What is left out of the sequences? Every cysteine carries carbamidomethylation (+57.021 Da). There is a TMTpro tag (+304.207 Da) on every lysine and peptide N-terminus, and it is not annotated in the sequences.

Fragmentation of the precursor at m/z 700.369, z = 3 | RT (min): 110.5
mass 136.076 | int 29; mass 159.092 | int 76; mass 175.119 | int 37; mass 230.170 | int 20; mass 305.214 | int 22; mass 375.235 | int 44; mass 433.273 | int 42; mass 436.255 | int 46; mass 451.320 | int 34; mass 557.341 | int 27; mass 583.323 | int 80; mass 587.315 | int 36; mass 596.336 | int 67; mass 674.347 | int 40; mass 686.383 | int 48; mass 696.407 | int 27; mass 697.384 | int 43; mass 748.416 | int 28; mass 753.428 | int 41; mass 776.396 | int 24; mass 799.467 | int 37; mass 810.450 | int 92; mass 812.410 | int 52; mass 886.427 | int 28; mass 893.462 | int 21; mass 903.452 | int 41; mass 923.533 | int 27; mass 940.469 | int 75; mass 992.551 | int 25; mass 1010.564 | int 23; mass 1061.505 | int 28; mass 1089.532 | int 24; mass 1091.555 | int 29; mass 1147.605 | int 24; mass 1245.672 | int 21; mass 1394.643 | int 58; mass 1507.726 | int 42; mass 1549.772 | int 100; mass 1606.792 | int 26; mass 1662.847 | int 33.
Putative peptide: MFIGGLSWQTSPDSLR, confident, 99%
Matched intensity: 44%
Backbone bonds with an ion: 12 of 15
Marked peaks: 810.450 b5+, 583.323 b2+, 159.092 Imm-W, 436.255 b1+, 375.235 y3+, 903.452 y8+, 753.428 b4+, 674.347 y6+, 175.119 y1+, 587.315 y5+, 886.427 y8-NH3+, 696.407 b3+, 923.533 b6+, 992.551 b7-H2O+, 1089.532 y9+, 1010.564 b7+, 305.214 cleaved tag

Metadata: Source organism: Mus musculus. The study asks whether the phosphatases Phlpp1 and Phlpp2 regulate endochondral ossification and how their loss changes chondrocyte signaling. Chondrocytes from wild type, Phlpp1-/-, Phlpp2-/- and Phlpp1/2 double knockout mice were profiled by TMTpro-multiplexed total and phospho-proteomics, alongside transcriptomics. Recorded for this sample: material: chondrocytes; extract: total protein (unenriched); fraction: 08. enzyme=trypsin. Data were collected on Orbitrap Fusion Lumos.